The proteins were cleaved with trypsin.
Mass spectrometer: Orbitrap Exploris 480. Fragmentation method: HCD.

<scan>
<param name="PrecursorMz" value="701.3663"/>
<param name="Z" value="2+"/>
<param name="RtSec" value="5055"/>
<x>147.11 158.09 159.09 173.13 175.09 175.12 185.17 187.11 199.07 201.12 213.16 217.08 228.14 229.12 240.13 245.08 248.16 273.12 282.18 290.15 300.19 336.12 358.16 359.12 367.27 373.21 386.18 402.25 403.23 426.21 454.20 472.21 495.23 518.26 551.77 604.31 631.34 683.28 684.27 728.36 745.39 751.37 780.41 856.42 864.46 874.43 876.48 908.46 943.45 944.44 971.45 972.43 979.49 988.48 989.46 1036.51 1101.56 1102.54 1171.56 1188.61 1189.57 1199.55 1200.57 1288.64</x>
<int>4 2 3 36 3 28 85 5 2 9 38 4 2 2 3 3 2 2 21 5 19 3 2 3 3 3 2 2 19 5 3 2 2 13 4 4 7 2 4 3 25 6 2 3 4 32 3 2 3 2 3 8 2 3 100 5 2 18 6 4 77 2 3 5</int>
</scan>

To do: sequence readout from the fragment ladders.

Precursor neutral mass is 1400.718 Da (m/z 701.3663, charge state 2+).

We read the y series from the C-terminus, starting from water plus a proton (19.018):
y1 175.12: +156.10 = R
y2 290.15: +115.03 = D
y3 403.23: +113.08 = L/I
y4 518.26: +115.03 = D
y5 631.34: +113.08 = L/I
y6 745.39: +114.05 = N
y7 874.43: +129.04 = E
y8 989.46: +115.03 = tentatively D
y9 1102.54: +113.08 = L/I
y10 1189.57: +87.03 = S
y11 1288.64: +99.07 = V
Interval from the last y ion to the full peptide (MH+): 113.09 = L/I

b series read N-terminus first; origin at a proton (1.007):
b2 213.16: +212.15 = a gap (could be L/I + V, in either order)
b3 300.19: +87.03 = S

What the steps support is LVSL<gap 115.03>ENLDLDR; they leave the rest open. Mass does not tell L from I, so L stands for either.

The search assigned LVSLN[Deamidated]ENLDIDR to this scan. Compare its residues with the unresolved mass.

N[Deamidated] weighs 115.027, for the gap of 115.03.
Calculated mass 1400.715 Da; observed 1400.718 Da.

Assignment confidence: 99%
Explained peaks: 158.09 y1-NH3, 173.13 int SL-CO, 175.12 y1, 185.17 a2, 187.11 int VS, 201.12 int SL, 213.16 b2, 217.08 int N[Deamidated]E-CO, 228.14 int NL, 229.12 int LN[Deamidated], 245.08 int N[Deamidated]E, 273.12 y2-NH3, 282.18 b3-H2O, 290.15 y2, 300.19 b3, 358.16 int LN[Deamidated]E, 359.12 int N[Deamidated]EN, 403.23 y3, 472.21 int LN[Deamidated]EN, 495.23 y8++, 518.26 y4, 551.77 y9++, 631.34 y5, 728.36 y6-NH3, 745.39 y6, 856.42 y7-H2O, 874.43 y7, 971.45 y8-H2O, 972.43 y8-NH3, 989.46 y8, 1102.54 y9, 1171.56 y10-H2O, 1189.57 y10, 1288.64 y11